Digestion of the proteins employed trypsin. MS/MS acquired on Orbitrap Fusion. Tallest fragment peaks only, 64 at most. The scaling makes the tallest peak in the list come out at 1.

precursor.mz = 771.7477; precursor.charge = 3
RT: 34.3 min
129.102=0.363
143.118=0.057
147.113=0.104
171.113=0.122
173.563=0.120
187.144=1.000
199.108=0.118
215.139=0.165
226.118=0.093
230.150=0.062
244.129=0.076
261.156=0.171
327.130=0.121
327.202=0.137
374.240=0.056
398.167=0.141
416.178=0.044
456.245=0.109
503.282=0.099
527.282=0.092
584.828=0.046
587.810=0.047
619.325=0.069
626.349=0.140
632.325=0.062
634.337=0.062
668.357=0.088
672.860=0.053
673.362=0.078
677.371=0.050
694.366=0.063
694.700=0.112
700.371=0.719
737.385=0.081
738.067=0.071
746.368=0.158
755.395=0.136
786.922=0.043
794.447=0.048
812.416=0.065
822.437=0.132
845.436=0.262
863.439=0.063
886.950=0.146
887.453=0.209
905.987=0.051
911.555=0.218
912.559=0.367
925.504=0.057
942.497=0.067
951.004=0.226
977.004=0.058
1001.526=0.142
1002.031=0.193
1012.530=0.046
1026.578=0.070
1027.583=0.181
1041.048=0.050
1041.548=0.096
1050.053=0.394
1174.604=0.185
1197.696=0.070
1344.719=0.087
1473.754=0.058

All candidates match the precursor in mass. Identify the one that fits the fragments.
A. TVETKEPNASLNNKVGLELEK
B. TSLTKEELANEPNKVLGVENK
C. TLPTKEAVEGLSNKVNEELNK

Option C.

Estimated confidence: high
Peak annotations: y1-H2O 129.102; AV-CO internal 143.118; y1 147.113; AV internal 171.113; a2 187.144; PT internal 199.108; b2 215.139; TK internal 230.150; y2-NH3 244.129; y2 261.156; PTK internal 327.202; y3 374.240; PTKE internal 456.245; y4 503.282; PTKEA internal 527.282; y10++ 587.810; PTKEAV internal 626.349; y5 632.325; y12++ 672.860; y12++ isotope 673.362; y19+++ 700.371; y13++ 737.385; y20+++ 738.067; y6 746.368; y14++ 786.922; y15++ 822.437; y7 845.436; y16++ 886.950; y16++ isotope 887.453; b17++ 905.987; y17-NH3++ 942.497; y17++ 951.004; y18++ 1001.526; y18++ isotope 1002.031; y19-H2O++ 1041.048; y19-NH3++ 1041.548; y19++ 1050.053; y10 1174.604; y12 1344.719; y13 1473.754